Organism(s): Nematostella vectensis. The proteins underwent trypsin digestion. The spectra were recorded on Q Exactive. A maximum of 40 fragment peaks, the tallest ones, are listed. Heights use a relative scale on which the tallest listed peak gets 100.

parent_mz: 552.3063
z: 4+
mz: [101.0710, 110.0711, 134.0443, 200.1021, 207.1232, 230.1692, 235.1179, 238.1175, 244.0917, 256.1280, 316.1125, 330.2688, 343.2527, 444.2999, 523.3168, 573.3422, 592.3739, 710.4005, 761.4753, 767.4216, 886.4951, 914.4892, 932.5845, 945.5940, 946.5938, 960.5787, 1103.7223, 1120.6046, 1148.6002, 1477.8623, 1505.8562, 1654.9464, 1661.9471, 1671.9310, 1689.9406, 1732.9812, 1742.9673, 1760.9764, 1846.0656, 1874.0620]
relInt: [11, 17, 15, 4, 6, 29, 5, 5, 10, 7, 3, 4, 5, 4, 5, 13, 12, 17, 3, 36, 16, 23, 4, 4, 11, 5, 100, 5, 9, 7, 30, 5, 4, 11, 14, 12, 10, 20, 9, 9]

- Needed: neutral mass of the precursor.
  Subtract 1.00728 from the m/z and multiply the result by 4: 2205.196 Da.

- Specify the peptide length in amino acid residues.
  The peptide is 16 residues long.

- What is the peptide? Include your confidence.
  {"(tmt)-TIEHGFPHK(tmt)PSALAQD": 0.99}

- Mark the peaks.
  134.0443: y1+ +D
444.2999: b2+ +(tmt)-TI
573.3422: b3+ +E
710.4005: b4+ +H
767.4216: b5+ +G
914.4892: b6+ +F
1148.6002: b8+ +PH
1505.8562: b9+ +K(tmt)
1689.9406: b11+ +PS
1760.9764: b12+ +A
1874.0620: b13+ +L
244.0917: y2-H2O+
316.1125: y3-NH3+
1671.9310: b11-H2O+
1742.9673: b12-H2O+
886.4951: a6+
1120.6046: a8+
1477.8623: a9+
1661.9471: a11+
1732.9812: a12+
1846.0656: a13+
200.1021: AQ internal
207.1232: PH-CO internal
235.1179: PH internal
238.1175: PSA-H2O internal
256.1280: PSA internal
592.3739: PHK(tmt) internal
101.0710: imm. Q
110.0711: imm. H
230.1692: intact tag